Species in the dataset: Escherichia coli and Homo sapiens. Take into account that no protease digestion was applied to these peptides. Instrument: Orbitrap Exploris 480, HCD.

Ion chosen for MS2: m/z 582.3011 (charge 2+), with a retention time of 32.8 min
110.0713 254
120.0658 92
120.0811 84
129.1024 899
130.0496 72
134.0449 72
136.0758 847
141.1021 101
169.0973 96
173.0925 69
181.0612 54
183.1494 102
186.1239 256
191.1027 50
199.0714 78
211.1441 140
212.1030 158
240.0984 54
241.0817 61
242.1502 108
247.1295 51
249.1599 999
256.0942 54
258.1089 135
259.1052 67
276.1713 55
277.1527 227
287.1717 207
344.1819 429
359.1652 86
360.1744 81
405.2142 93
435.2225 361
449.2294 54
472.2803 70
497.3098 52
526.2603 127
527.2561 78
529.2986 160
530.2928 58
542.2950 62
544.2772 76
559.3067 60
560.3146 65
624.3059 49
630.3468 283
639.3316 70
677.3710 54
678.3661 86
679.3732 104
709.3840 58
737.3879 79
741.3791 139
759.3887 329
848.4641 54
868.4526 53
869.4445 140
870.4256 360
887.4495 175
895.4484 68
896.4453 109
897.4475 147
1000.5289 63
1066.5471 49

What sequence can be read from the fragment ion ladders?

The uncharged mass of the precursor at m/z 582.3011 (2+) is 1162.588 Da.

Here is the y series, read from the C-terminus and starting from water plus a proton (19.018):
y1 134.0449: +115.0271 = D
y2 247.1295: +113.0846 = L/I
y3 344.1819: +97.0524 = P
y4 472.2803: +128.0984 = K
y5 529.2986: +57.0183 = G
y6 630.3468: +101.0482 = T
y7 759.3887: +129.0419 = E
y8 887.4495: +128.0608 = Q
y9 1000.5289: +113.0794 = L/I
From the final y ion to the full peptide (MH+): 163.07 = Y

b series, N-terminal end first, starting from the mass of a proton (1.007):
b2 277.1527: +276.1454 = possibly L/I + Y
b3 405.2142: +128.0615 = Q

Matched peptide: YLQETGKPLD. Calculated mass: 1162.587 Da. Telling L from I takes more than these masses.

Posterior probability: 99%
Assigned peaks: 134.0449: y(1); 136.0758: immonium Y; 183.1494: internal-PL-CO; 186.1239: internal-GK; 211.1441: internal-PL; 240.0984: internal-QE-H2O; 242.1502: internal-LQ; 247.1295: y(2); 249.1599: a(2); 258.1089: internal-QE; 277.1527: b(2); 287.1717: internal-TGK; 344.1819: y(3); 405.2142: b(3); 435.2225: y(8)-H2O++; 472.2803: y(4); 529.2986: y(5); 630.3468: y(6); 741.3791: y(7)-H2O; 759.3887: y(7); 869.4445: y(8)-H2O; 870.4256: y(8)-NH3; 887.4495: y(8); 1000.5289: y(9)